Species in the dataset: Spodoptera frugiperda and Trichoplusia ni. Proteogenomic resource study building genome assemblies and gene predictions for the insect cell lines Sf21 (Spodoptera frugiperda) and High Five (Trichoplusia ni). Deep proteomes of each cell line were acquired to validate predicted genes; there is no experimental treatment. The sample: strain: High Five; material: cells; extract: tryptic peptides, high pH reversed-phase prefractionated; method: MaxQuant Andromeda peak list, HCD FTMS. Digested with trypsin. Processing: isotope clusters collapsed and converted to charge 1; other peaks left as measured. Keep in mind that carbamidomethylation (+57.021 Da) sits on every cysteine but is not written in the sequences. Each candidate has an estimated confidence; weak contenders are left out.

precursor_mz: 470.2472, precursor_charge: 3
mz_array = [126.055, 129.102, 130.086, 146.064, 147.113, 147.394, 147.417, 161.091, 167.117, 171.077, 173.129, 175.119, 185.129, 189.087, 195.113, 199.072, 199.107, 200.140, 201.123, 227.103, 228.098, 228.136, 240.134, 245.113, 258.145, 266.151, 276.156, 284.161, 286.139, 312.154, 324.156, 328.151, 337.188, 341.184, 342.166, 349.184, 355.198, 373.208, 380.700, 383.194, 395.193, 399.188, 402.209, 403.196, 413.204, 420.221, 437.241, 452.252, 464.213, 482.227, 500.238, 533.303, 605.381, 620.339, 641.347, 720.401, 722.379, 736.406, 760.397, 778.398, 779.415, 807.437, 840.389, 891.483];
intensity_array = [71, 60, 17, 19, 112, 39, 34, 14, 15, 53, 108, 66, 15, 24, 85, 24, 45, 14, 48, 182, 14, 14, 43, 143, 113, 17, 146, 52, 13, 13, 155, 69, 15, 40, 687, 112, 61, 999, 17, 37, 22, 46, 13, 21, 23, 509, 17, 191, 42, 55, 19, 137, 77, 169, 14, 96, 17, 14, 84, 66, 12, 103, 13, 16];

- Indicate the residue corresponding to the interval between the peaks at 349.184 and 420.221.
  The residue matching the gap of 71.037 is alanine (A), residue mass 71.037.

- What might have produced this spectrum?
  ESLTSLGTSIASSR
Confidence: high, 99%

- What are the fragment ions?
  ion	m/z
y1	175.119
a2	189.087
b2-H2O	199.072
int(SLG-H2O)	240.134
int(SLG)	258.145
b3-H2O	312.154
y3	349.184
int(TSIA)	373.208
y8-H2O(2+)	380.700
y4-H2O	402.209
y4-NH3	403.196
b4-H2O	413.204
y4	420.221
y9-H2O(2+)	437.241
b5-H2O	500.238
y5	533.303
y6	620.339
y8-H2O	760.397
y8	778.398
y9	891.483

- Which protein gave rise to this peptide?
  CAP-Gly domain-containing linker protein 1 isoform X1 (LOC118266969, A0A9R0EIB9, Spodoptera frugiperda), residues 400 to 413 (other genes whose proteins hold it: 2).